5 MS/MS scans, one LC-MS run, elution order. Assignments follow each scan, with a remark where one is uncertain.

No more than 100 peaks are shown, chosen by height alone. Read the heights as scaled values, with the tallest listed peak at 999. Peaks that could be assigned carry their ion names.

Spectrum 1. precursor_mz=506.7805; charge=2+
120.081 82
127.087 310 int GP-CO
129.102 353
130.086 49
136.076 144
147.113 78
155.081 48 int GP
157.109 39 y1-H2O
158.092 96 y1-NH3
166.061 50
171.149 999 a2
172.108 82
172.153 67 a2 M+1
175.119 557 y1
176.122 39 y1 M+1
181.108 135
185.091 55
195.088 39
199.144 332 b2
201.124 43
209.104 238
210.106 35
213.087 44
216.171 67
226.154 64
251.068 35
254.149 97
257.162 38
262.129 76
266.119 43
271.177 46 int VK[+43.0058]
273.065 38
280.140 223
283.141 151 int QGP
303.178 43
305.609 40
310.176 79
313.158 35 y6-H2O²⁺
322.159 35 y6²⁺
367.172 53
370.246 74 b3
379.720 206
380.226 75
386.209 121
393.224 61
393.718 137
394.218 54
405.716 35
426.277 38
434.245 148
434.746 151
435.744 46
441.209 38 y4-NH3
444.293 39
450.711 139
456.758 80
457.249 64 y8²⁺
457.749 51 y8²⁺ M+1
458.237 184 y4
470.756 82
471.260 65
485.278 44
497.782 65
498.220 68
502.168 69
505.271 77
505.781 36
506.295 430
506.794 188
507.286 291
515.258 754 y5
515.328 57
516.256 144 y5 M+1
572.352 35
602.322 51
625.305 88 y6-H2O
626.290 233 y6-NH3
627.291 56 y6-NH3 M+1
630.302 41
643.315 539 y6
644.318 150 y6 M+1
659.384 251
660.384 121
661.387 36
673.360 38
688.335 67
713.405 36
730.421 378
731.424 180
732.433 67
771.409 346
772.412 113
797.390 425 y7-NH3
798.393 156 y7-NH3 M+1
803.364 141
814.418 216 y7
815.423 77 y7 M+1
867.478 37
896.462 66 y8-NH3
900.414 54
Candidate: VVK[+43.0058]QGPGER
Reliability: 90%
Calculated monoisotopic mass: 1011.5461 Da | Stretches of unproven order: P6-E8

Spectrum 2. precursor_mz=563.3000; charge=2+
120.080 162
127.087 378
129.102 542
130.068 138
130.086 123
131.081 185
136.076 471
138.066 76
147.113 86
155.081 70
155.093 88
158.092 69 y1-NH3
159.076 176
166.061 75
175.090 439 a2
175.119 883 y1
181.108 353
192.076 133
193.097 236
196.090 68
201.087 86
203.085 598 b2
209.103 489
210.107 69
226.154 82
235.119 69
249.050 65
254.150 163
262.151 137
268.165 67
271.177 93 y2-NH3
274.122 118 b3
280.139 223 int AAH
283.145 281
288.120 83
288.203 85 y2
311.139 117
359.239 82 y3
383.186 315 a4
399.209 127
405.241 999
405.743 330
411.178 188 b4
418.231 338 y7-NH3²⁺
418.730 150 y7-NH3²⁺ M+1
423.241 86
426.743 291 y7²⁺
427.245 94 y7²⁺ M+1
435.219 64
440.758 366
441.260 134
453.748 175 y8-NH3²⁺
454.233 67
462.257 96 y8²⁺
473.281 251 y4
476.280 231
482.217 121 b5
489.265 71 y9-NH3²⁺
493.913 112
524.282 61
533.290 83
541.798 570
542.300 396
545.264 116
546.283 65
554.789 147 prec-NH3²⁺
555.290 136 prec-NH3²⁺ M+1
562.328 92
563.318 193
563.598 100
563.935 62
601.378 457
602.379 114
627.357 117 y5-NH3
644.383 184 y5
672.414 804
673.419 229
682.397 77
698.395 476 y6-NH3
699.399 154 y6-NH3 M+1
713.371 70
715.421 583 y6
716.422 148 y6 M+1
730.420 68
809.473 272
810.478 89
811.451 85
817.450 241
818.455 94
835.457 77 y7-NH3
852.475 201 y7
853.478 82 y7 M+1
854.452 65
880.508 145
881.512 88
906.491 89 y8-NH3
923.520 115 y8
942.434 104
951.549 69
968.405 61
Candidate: MAAHAK[+43.0058]NAIR
Reliability: 90%
Calculated monoisotopic mass: 1124.5873 Da | From protein: cystathionine gamma-lyase (PTSG_08968, F2ULU1) | Stretches of unproven order: M1-A2

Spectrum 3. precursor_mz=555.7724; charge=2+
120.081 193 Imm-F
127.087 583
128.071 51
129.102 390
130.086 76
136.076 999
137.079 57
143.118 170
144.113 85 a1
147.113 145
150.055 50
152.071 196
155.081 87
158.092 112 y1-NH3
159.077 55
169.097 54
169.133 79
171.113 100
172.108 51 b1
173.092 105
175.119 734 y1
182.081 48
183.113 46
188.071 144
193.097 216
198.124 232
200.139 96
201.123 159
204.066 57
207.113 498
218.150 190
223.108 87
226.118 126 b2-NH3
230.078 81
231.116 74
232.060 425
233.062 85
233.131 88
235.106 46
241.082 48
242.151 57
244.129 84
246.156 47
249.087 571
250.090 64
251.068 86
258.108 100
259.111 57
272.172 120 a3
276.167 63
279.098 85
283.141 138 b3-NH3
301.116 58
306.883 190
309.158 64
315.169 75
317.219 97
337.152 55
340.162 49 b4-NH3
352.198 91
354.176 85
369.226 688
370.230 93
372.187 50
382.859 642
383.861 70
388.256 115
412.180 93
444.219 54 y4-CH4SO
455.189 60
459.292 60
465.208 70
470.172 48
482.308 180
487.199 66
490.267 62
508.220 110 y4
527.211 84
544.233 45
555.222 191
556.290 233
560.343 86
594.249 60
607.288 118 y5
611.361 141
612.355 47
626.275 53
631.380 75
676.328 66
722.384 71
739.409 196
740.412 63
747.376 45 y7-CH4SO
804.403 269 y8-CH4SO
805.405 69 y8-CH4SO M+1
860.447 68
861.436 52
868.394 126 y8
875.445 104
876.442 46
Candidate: [+43.0058]-KAGGFVEM[+15.9949]GR
Reliability: 65%
Alternatives: K[+43.0058]AGGFVEM[+15.9949]GR (prob. 25%)
The fragments leave the site open.
From protein: PPM-type phosphatase domain-containing protein (PTSG_04555, F2U7S1)

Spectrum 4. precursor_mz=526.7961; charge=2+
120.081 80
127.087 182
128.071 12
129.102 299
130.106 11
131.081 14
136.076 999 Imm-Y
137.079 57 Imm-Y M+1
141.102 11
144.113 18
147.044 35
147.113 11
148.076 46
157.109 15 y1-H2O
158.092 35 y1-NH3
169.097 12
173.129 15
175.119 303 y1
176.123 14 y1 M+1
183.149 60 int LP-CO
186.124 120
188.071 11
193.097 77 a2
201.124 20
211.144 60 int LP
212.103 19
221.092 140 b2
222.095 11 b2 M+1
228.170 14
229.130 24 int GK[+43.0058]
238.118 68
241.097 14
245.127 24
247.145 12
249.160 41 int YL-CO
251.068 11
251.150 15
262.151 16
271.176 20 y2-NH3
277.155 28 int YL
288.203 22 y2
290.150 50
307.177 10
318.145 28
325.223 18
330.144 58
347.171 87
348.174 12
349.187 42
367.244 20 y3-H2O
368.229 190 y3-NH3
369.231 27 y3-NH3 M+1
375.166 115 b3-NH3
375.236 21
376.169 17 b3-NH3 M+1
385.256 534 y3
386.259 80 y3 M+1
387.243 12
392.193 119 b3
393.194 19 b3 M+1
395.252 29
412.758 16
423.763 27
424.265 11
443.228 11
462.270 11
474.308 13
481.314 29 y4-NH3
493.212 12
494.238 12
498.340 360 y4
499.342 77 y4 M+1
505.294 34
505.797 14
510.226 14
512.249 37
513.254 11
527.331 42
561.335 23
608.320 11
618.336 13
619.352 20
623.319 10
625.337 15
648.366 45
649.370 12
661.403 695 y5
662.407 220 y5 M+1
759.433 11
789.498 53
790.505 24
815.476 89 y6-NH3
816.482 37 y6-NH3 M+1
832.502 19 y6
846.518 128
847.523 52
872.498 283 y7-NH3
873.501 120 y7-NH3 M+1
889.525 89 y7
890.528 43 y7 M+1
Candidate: YGK[+43.0058]YLPIR
Reliability: 90%
Calculated monoisotopic mass: 1051.5815 Da | From protein: Fibrobacter succinogenes major paralogous domain-containing protein (GCM10007049_08020, A0A918PPN3) | Stretches of unproven order: none

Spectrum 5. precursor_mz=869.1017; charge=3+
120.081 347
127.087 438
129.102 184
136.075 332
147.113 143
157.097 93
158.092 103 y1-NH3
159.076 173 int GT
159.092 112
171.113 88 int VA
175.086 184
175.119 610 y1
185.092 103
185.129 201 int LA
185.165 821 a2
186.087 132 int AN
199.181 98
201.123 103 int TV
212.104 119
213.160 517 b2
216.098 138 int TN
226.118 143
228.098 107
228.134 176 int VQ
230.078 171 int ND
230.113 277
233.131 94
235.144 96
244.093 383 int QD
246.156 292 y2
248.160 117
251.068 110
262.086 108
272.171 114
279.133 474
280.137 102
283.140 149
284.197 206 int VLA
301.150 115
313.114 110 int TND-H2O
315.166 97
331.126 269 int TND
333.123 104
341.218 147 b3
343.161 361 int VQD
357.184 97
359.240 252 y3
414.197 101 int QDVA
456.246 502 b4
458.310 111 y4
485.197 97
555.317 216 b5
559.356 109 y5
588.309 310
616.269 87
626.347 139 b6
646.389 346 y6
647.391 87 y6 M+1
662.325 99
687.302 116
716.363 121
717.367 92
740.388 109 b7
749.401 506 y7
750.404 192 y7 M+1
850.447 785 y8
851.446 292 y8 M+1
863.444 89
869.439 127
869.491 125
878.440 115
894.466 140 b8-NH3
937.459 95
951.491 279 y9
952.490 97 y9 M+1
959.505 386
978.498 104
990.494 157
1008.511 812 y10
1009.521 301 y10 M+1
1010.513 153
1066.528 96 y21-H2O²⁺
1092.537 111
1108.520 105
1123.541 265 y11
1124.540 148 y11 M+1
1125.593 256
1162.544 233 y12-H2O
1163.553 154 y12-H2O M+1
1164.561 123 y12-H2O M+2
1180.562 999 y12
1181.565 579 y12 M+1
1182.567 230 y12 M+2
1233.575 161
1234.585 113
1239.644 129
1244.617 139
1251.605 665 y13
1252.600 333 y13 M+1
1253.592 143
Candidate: LVQDVANK[+43.0058]TNDLAGDGTTCSTVLAR
Reliability: 40%

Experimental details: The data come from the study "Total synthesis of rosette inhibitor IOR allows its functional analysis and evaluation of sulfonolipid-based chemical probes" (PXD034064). Photoaffinity probe (7.5 µM) labelling with UV crosslinking, then click chemistry to biotin-TAMRA. Streptavidin enrichment with on-bead trypsin/Lys-C digestion, or in-gel digestion. Nano-LC on a 50 cm C18 column, DDA on Q Exactive Plus/HF. The peptides result from digestion with trypsin.